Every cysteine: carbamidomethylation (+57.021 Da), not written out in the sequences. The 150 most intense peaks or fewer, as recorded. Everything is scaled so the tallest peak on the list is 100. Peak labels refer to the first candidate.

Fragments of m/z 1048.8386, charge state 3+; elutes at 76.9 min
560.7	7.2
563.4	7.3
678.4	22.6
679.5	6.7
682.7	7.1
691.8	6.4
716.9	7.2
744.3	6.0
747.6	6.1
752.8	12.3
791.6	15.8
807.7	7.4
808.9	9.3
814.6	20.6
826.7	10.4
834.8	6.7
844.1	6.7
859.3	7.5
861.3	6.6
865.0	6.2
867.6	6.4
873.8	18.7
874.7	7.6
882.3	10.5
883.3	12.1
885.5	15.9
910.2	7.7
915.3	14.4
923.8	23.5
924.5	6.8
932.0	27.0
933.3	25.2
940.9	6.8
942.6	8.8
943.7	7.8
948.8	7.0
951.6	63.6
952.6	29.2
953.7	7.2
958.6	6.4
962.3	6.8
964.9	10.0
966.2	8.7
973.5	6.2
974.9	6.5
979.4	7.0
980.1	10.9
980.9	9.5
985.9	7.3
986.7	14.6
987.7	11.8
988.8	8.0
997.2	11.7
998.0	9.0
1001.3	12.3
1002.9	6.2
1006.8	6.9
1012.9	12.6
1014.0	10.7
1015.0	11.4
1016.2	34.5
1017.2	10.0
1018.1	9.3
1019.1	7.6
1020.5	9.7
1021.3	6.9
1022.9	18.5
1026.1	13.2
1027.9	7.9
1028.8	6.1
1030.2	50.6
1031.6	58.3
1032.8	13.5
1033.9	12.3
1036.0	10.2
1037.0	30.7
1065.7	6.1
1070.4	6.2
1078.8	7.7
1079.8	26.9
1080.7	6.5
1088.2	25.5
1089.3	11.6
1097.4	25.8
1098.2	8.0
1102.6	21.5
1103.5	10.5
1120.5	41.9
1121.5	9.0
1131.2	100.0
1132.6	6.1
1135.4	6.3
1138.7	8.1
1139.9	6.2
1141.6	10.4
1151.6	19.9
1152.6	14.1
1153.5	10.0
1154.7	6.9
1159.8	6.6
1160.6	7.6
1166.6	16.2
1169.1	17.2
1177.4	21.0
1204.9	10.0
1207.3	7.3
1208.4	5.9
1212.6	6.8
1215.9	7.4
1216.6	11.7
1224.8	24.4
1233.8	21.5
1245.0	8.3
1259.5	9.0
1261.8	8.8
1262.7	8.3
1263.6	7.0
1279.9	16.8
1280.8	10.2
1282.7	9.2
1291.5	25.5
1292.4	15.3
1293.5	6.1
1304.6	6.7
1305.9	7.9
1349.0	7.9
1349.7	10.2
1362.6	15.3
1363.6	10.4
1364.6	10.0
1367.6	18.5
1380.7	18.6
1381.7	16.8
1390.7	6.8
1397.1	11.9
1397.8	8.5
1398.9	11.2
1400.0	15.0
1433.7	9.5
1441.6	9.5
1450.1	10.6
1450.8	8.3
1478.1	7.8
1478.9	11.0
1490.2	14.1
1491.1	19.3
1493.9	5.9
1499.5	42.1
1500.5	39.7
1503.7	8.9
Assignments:
563.4  y_5
678.4  y_6
791.6  y_7
951.6  y_8
1151.6  y_10
1279.9  y_11
1380.7  y_12
1493.9  y_13
1030.2  y_27+++
1362.6  b_12
1433.7  b_13
752.8  b_14++
826.7  b_15++
1400.0  b_25++
1499.5  b_27++
679.5  y_6 iso1
952.6  y_8 iso1
1152.6  y_10 iso1
1280.8  y_11 iso1
1363.6  b_12 iso1
1381.7  y_12 iso1
Possible sequences:
1) GQ(deam)FHEFQESTIGAAFLTQTVCLDDTTVK 40%
2) GQFHEFQ(deam)ESTIGAAFLTQTVCLDDTTVK 35%
3) GQFHEFQESTIGAAFLTQTVCLDDTTVK picked at isotope +1 5%
4) GQFHEFQESTIGAAFLTQ(deam)TVCLDDTTVK 5%

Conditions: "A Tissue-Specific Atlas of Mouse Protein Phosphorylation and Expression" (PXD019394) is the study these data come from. The biological source of the sample is Mus musculus. Sample details: run type: fraction series; material: brain; extract: whole proteome, in-gel tryptic digest; fraction: 11. Digestion enzyme: trypsin. Note that the data were acquired on LTQ Orbitrap with CID fragmentation. Fragments were measured at unit resolution, so match them within 0.5 m/z.